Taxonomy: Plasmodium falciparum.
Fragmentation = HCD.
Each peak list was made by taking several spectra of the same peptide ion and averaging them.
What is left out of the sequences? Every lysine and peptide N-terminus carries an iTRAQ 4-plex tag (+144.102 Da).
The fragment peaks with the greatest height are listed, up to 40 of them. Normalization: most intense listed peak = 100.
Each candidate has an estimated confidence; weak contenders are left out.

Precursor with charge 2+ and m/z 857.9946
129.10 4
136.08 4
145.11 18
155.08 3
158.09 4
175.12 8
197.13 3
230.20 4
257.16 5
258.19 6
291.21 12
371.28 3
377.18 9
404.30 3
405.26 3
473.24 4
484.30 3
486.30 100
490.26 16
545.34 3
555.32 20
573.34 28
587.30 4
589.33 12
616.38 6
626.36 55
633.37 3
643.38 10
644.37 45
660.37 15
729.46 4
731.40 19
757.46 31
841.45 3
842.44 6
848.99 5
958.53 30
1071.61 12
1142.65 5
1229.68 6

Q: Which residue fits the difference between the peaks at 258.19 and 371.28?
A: The spacing of 113.09 matches leucine or isoleucine (L/I), whose residue mass is 113.08.

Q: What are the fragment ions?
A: 145.11 (cleaved tag), 158.09 (y(1)-NH3+), 175.12 (y(1)+), 230.20 (a(1)+), 258.19 (b(1)+), 371.28 (b(2)+), 377.18 (y(3)+), 473.24 (y(4)-NH3+), 486.30 (b(3)+), 490.26 (y(4)+), 545.34 (a(4)+), 555.32 (b(4)-H2O+), 573.34 (b(4)+), 589.33 (y(5)+), 616.38 (a(5)+), 626.36 (b(5)-H2O+), 644.37 (b(5)+), 660.37 (y(6)+), 729.46 (a(6)+), 731.40 (y(7)+), 757.46 (b(6)+), 841.45 (y(8)-H2O+), 842.44 (y(8)-NH3+), 848.99 (p-H2O++), 958.53 (y(9)+), 1071.61 (y(10)+), 1142.65 (y(11)+), 1229.68 (y(12)+)

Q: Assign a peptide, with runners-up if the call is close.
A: ILDSALVQAAVLSDR (99%)

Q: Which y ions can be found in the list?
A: y1, y3, y4, y5, y6, y7, y9, y10, y11 and y12.